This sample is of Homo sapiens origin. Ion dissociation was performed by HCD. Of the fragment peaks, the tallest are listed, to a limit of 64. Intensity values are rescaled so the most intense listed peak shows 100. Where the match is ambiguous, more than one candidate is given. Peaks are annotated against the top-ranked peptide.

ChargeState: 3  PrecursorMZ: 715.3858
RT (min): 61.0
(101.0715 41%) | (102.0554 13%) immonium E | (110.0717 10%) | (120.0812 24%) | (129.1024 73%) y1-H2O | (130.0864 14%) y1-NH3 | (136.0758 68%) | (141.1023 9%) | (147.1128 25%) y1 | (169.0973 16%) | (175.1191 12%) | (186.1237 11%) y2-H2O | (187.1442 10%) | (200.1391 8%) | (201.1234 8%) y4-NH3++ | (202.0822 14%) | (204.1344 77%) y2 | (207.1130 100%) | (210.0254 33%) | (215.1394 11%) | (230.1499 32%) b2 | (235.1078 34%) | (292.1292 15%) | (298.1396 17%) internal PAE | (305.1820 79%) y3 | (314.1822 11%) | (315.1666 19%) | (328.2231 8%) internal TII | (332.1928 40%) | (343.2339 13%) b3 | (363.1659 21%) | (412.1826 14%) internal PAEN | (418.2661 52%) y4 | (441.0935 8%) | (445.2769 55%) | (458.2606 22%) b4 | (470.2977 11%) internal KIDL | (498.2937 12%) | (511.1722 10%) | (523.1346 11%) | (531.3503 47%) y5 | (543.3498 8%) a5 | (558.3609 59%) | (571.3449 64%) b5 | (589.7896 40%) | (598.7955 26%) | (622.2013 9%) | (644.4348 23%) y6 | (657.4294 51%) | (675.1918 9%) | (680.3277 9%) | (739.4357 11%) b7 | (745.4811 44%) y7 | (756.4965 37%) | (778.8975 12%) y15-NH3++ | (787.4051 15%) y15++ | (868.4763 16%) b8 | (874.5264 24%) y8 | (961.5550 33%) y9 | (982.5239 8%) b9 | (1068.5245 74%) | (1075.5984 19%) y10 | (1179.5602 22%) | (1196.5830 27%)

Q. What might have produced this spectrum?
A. TKIDLPAENSNSETIIITGK
Estimated probability: 99%